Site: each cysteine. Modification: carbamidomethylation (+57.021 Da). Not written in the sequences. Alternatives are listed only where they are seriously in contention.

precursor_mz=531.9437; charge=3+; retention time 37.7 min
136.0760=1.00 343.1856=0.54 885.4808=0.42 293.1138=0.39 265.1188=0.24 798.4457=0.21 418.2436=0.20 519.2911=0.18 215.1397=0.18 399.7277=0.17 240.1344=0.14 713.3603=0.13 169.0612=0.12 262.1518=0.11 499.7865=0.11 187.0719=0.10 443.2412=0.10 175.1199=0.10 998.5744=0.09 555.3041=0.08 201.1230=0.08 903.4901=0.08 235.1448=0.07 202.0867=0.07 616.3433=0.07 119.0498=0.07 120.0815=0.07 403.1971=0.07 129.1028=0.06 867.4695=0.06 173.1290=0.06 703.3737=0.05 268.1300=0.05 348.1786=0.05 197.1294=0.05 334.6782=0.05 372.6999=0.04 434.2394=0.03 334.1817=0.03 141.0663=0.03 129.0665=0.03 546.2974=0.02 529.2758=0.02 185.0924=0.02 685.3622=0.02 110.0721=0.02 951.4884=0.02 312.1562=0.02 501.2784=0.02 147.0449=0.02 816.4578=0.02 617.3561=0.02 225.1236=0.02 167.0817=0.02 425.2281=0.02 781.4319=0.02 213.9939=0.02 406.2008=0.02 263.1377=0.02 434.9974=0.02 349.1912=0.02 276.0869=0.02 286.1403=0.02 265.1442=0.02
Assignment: EGVYEISLSPTGVSR - 99%
Mods: none
Mass error: +2.9 ppm
Cleavages seen: 10 of 14
From protein: Alpha-ketoglutarate-dependent dioxygenase alkB homolog 3 (ALKBH3, Q96Q83)
Taxon: Homo sapiens
Annotation:
ion	m/z
y1	175.1199
y2	262.1518
y4	418.2436
y5	519.2911
y6	616.3433
y7	703.3737
y8	816.4578
y9	903.4901
b2	187.0719
b3	286.1403
y5-H2O	501.2784
y7-H2O	685.3622
y7-H2O^2+	343.1856
y8-H2O	798.4457
y8-H2O^2+	399.7277
y9-H2O	885.4808
y9-H2O^2+	443.2412
y10-H2O	998.5744
y10-H2O^2+	499.7865
b2-H2O	169.0612
b3-H2O	268.1300
int SP-H2O	167.0817
int IS-CO	173.1290
int SP	185.0924
int IS	201.1230
int VY-CO	235.1448
int VY	263.1377
int YE-CO	265.1188
int YE	293.1138
int YEI	406.2008
imm Y	136.0760

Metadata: The sample comes from Homo sapiens. Proteolytic enzyme: trypsin. The fragmentation method was HCD.